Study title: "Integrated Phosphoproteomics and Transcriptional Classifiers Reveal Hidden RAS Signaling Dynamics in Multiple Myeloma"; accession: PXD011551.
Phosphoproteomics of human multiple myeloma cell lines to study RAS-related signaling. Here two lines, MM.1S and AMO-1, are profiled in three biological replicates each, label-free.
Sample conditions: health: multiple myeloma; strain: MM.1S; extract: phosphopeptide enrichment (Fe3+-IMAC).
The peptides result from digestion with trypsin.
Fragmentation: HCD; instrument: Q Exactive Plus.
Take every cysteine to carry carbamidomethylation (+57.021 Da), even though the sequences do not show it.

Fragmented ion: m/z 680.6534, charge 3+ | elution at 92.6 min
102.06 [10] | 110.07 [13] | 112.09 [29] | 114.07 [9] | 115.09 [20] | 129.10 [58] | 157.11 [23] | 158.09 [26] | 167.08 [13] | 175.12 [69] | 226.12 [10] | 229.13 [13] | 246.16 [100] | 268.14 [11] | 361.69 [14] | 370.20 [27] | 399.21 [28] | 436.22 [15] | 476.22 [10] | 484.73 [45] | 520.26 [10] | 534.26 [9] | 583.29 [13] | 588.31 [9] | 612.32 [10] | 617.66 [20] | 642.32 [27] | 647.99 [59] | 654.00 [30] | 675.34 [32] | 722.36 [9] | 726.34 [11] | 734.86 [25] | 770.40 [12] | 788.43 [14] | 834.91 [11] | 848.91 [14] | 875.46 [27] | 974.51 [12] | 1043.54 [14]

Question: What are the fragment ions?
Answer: y2+ 246.16 | y1+ 175.12 | precursor-H3PO4+++ 647.99 | b8-H3PO4++ 484.73 | y6+ 675.34 | imm. R-NH3 112.09 | b3+ 399.21 | y8+ 875.46 | b6++ 370.20 | y1-NH3+ 158.09 | b13-H3PO4++ 734.86 | y1-H2O+ 157.11 | b6-NH3++ 361.69 | b15-H3PO4++ 848.91 | y10-H3PO4+ 1043.54 | y7+ 788.43 | y2-NH3+ 229.13 | b5+ 583.29 | b2-NH3+ 268.14 | imm. E 102.06 | b6-NH3+ 722.36 | b9-H3PO4++ 534.26 | y5+ 588.31

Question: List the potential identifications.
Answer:
1) RQNPSRCS[Phospho]VSLSNVEAR: 0.98

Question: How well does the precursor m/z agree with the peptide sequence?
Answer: Calculated m/z 680.6529 implies an error of +0.8 ppm.

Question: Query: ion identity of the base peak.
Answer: That peak, m/z 246.16, is y2+: the last 2 residues (AR), charge 1+.

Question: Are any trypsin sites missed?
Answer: The number of missed sites is 2: after R1 and R6.